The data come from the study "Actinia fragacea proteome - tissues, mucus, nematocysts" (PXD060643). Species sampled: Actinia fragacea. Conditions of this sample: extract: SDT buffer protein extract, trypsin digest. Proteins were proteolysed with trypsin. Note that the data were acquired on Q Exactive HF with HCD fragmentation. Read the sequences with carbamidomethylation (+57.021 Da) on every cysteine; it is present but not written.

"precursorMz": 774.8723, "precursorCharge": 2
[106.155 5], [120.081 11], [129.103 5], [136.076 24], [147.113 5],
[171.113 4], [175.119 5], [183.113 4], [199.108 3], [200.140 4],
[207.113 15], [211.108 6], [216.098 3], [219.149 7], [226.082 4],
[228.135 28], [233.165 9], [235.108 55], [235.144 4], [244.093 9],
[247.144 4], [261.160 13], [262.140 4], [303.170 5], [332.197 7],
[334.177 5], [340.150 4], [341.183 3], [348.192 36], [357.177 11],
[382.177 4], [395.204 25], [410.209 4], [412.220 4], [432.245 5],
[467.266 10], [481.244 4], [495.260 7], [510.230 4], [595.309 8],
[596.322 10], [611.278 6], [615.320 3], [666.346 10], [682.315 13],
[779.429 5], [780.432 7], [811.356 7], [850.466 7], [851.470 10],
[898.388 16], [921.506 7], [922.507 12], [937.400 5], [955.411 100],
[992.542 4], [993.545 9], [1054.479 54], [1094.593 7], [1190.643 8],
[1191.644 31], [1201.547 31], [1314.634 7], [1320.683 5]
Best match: YALFVGSEATDYGR 99%
Mods: none
Molecular formula: C70H101N17O23
Calculated mass: 1547.7256 Da
Share of listed intensity explained: 63%
Bond coverage: 11 of 13
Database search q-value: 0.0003
Protein: Reticulocalbin-3 (LOC116294961, A0A6P8HQ76)
Order not fixed by the main ion series: Y1-A2, Y12-G13
Peak labels: y1 at 175.12, y3 at 395.20, y4 at 510.23, y5 at 611.28, y6 at 682.32, y7 at 811.36, y8 at 898.39, y9 at 955.41, y10 at 1054.48, y11 at 1201.55, y12 at 1314.63, b2 at 235.11, b3 at 348.19, b4 at 495.26, y9-H2O at 937.40, a2 at 207.11, a4 at 467.27, FV-CO internal at 219.15, LF-CO internal at 233.17, FV internal at 247.14, LF internal at 261.16, ALF internal at 332.20, imm. F at 120.08, imm. Y at 136.08